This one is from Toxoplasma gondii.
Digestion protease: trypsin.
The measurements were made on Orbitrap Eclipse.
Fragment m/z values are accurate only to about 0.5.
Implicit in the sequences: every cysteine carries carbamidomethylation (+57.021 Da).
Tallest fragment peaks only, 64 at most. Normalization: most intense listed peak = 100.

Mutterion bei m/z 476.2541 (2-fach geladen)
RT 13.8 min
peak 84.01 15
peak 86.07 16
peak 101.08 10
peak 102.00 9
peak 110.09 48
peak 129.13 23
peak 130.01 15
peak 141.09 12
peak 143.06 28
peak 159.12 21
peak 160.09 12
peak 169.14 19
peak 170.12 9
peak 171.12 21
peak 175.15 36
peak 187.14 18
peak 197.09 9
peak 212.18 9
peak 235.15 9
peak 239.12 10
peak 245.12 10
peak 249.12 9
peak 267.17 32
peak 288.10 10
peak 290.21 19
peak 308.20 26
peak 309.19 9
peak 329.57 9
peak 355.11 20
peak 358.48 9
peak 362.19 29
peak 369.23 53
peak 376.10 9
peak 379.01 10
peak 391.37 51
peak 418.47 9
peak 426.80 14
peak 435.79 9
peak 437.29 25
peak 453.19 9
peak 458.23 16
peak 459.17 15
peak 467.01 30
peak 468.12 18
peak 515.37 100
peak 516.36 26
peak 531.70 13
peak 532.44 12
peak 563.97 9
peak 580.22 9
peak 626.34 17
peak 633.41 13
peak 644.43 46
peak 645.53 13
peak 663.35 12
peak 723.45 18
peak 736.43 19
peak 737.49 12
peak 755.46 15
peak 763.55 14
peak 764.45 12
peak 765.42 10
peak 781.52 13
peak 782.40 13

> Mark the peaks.
y1 +R (175.15), y5 (515.37), y6 +E (644.43), y7 +H (781.52), y7++ (391.37), b2 +GL (171.12), b3 +H (308.20), b4 +E (437.29), b6 +PV (633.41), y2-NH3 (245.12), y6-H2O (626.34), b3-H2O (290.21), Imm-L/I (86.07), Imm-H (110.09), y5 isotope (516.36), y6 isotope (645.53)

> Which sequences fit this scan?
GLHEPVGSR (confidence 0.99)

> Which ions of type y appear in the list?
y1, y5, y6 and y7.